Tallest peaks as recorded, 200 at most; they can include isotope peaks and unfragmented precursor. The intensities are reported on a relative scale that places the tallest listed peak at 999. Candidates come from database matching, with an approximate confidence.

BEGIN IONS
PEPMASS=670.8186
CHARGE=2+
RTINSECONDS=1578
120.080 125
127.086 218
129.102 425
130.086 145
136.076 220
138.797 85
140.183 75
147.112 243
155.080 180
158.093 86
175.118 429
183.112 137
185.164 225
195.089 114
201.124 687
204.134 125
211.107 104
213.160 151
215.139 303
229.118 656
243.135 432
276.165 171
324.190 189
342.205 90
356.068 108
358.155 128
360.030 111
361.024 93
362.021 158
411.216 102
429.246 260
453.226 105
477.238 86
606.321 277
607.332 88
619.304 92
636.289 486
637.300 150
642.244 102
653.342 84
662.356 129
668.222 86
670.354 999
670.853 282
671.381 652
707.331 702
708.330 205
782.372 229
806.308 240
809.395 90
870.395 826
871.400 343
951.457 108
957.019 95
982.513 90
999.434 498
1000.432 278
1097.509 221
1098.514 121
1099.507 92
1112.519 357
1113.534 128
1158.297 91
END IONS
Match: EVLEYASGSETR [99%]
Calculated mass: 1339.6256 Da | Error: -2.2 ppm | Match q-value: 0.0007 | Measured neutral mass: 1339.623 Da | Stretches of unproven order: E1-V2, S7-E10
Fragment ions: Y immonium = 136.076 | y_1-17 = 158.093 | y_1 = 175.118 | internal VL-28 = 185.164 | a_2 = 201.124 | b_2-18 = 211.107 | internal VL = 213.160 | internal LE-28 = 215.139 | b_2 = 229.118 | internal LE = 243.135 | y_2 = 276.165 | b_3-18 = 324.190 | b_3 = 342.205 | y_6 = 636.289 | y_7 = 707.331 | y_7 13C = 708.330 | y_8 = 870.395 | y_8 13C = 871.400 | y_9 = 999.434 | y_9 13C = 1000.432 | y_10 = 1112.519

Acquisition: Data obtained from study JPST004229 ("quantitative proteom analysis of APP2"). The sample was obtained from Arabidopsis thaliana. Digestion: trypsin. Instrument: Orbitrap Exploris 480; fragmentation: HCD.